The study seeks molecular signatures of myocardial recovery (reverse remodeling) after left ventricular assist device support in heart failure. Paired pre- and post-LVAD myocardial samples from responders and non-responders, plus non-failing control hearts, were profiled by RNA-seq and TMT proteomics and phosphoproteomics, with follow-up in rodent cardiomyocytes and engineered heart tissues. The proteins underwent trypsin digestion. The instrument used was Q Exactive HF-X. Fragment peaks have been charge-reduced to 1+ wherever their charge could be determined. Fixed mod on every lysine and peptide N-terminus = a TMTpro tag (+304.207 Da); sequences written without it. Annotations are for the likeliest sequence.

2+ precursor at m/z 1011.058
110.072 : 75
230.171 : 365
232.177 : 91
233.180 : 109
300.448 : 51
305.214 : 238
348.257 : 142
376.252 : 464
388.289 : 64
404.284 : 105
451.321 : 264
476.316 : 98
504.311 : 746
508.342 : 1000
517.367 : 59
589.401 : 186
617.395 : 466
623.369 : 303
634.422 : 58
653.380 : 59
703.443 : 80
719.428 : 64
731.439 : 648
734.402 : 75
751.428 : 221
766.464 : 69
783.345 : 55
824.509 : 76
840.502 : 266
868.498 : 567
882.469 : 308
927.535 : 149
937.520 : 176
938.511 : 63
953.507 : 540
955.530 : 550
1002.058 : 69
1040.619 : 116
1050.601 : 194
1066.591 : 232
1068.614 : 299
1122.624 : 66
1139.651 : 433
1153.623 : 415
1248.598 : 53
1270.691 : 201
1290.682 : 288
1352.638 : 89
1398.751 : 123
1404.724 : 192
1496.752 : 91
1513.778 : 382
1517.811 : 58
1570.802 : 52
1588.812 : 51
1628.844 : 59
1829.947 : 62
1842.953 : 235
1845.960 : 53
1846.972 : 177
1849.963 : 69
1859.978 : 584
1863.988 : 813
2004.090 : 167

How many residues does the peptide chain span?
The peptide is 13 residues long.

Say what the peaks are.
451.321 y1, 508.342 y2, 623.369 y3, 751.428 y4, 882.469 y5, 953.507 y6, 1066.591 y7, 1153.623 y8, 1290.682 y9, 1404.724 y10, 1517.811 y11, 376.252 b1, 504.311 b2, 617.395 b3, 731.439 b4, 868.498 b5, 955.530 b6, 1068.614 b7, 1139.651 b8, 1270.691 b9, 1398.751 b10, 1513.778 b11, 1570.802 b12, 734.402 y4-NH3, 1628.844 y12-NH3, 937.520 b6-H2O, 938.511 b6-NH3, 1050.601 b7-H2O, 1122.624 b8-NH3, 1496.752 b11-NH3, 348.257 a1, 476.316 a2, 589.401 a3, 703.443 a4, 840.502 a5, 927.535 a6, 1040.619 a7, 1002.058 p-H2O++, 110.072 immonium H, 305.214 whole tag

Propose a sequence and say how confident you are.
AQINHSIAMQN[Deamidated]GK
Reliability: secure, 99%
Other possibilities: none in contention